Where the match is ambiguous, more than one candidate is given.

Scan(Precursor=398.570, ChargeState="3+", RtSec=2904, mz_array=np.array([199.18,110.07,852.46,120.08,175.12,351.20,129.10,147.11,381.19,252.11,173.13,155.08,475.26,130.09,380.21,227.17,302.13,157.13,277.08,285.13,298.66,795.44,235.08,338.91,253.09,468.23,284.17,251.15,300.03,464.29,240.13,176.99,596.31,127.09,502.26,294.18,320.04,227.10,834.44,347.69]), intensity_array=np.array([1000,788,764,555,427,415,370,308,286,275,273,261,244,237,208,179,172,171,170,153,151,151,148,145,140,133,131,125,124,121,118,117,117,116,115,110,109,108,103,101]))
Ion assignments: 147.11 (y(1) +K); 294.18 (y(2) +F); 351.20 (y(3) +G); 464.29 (y(4) +L); 227.17 (b(2) +LL); 129.10 (y(1)-H2O); 130.09 (y(1)-NH3); 795.44 (y(7)-H2O); 852.46 (y(8)-H2O); 475.26 (y(9)-H2O 2+); 199.18 (a(2)); 127.09 (internal PG-CO); 155.08 (internal PG); 120.08 (imm(F))
Call: LLPGFTTLGFK (prob. 99%)
Mods: none | Molecular formula: C59H92N12O14 | Monoisotopic mass: 1192.6856 Da | Measured neutral mass: 1192.688 Da | Residues the ladder does not order: P3-T7

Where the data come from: Conditions of this sample: run type: standard. Fragmentation type: HCD. Source: synthetic peptides.